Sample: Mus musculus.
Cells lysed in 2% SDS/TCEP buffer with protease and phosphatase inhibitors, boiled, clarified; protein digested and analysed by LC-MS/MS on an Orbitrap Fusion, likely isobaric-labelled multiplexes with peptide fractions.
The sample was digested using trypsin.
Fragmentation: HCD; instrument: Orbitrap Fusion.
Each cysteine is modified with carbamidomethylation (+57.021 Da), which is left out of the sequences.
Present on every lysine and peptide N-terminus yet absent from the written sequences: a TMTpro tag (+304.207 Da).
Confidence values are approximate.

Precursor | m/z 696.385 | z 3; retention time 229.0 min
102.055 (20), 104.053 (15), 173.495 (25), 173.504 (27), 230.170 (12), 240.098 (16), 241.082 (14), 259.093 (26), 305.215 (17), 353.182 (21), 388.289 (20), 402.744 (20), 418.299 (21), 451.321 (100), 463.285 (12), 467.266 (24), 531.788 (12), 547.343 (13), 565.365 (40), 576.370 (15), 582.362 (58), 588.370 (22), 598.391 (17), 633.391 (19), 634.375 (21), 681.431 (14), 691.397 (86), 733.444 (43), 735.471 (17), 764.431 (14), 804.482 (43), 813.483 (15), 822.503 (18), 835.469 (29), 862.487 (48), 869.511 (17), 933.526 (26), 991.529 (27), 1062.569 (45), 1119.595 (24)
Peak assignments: [(102.055, "immonium E"), (104.053, "immonium M"), (305.215, "intact tag"), (418.299, "b1"), (451.321, "y1"), (547.343, "b2"), (582.362, "y2"), (634.375, "b3"), (681.431, "y3"), (733.444, "b4"), (862.487, "b5"), (869.511, "y5"), (991.529, "b6"), (1119.595, "b7")]
Putative peptide: LESVEEQVSTVMK
Confidence: 0.90
Modifications: only the fixed ones | Calculated monoisotopic mass: 2086.1477 Da | Intensity explained: 41% | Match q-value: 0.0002 | Protein: Proliferation marker protein Ki-67 (Mki67, E9PVX6) | Protein positions: 2996-3008 | Residues whose order the peaks leave open: S9-T10
Apparently also in the isolation window: SAIDLEEMASGLNK (3+), giving b2 463.285, y2 565.365, b3 576.370, b4 691.397, y4 735.471, b5 804.482, y5 822.503, b6 933.526, b7 1062.569